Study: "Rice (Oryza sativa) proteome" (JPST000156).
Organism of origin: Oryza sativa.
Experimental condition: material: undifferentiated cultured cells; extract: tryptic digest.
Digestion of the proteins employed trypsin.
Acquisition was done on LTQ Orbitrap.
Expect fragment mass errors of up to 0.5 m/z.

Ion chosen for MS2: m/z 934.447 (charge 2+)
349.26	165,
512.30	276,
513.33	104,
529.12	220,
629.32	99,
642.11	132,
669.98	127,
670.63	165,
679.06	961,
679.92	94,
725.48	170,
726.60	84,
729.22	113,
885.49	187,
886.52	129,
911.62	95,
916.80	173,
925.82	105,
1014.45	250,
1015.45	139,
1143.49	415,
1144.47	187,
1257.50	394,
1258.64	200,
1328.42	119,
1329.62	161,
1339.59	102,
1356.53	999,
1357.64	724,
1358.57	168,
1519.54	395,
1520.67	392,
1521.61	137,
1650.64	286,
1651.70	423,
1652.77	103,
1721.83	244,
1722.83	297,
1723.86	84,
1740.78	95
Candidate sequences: {"[Acetyl]-SAQAELSREENVYMAK": "firm, 99%"}
Modifications: acetylation on the N-terminus; Matched intensity: 81%; Species: Oryza sativa; Precursor neutral mass: 1866.879 Da; Residues whose order the peaks leave open: S1-E5
Explained peaks: 349.26 -> y3, 512.30 -> y4, 513.33 -> y4 iso1, 529.12 -> b5, 629.32 -> b11++, 642.11 -> b6, 670.63 -> y11++, 679.06 -> b12++, 725.48 -> y6, 726.60 -> y6 iso1, 729.22 -> b7, 885.49 -> b8, 886.52 -> b8 iso1, 1014.45 -> b9, 1015.45 -> b9 iso1, 1143.49 -> b10, 1144.47 -> b10 iso1, 1257.50 -> b11, 1258.64 -> b11 iso1, 1339.59 -> y11, 1356.53 -> b12, 1357.64 -> b12 iso1, 1519.54 -> b13, 1520.67 -> b13 iso1, 1650.64 -> b14, 1721.83 -> b15, 1722.83 -> b15 iso1